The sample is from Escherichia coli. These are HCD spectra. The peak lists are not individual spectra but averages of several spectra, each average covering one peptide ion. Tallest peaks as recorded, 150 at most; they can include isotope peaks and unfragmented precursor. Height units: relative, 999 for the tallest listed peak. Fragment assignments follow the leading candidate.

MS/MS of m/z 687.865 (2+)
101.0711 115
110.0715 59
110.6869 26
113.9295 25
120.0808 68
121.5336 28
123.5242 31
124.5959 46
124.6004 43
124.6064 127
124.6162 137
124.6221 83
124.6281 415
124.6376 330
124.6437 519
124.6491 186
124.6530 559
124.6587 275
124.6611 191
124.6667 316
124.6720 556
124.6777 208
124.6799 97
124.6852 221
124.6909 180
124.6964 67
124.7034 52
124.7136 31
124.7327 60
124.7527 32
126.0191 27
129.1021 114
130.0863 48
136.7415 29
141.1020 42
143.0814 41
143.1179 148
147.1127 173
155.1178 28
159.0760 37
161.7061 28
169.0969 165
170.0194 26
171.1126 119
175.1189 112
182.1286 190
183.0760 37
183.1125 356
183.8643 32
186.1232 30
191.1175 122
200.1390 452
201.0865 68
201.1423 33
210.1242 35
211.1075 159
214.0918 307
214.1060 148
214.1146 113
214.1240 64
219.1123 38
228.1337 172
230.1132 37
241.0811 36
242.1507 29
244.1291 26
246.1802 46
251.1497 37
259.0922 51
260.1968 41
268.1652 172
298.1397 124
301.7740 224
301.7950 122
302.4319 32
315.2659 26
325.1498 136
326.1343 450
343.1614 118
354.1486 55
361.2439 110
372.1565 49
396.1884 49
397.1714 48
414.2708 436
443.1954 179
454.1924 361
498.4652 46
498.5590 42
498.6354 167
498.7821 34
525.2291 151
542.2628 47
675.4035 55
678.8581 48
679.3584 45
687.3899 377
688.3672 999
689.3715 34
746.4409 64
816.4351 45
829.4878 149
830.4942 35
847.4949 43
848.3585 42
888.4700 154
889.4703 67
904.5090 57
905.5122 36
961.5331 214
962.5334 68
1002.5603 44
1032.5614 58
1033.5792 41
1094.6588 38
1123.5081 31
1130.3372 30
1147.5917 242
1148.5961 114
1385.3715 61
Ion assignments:
200.1390,a2
326.1343,b3-17
454.1924,b5-17
1147.5917,y12
961.5331,y10
147.1127,y1
228.1337,b2
211.1075,b2-17
325.1498,b3-18
343.1614,b3
101.0711,a1
129.1021,y1-18
1148.5961,y12 iso1
361.2439,y3
962.5334,y10 iso1
746.4409,y7
1032.5614,y11
904.5090,y9
675.4035,y6
396.1884,b4-18
397.1714,b4-17
678.8581,precursor-18(2+)
130.0863,y1-17
679.3584,precursor-18(2+) iso1
847.4949,y8
260.1968,y2
1033.5792,y11 iso1
230.1132,int GTA
905.5122,y9 iso1
210.1242,b2-18
201.1423,a2 iso1
Matches: {"QVDAGGTATNVTLK": "confident"}
Modified residues: none | Chemical formula: C57H99N17O22 | Calculated monoisotopic mass: 1373.7151 Da | Explained intensity: 25% | Bond coverage: 10 of 13 | Species: Escherichia coli | Order taken from the database: Q1-V2, T9-V11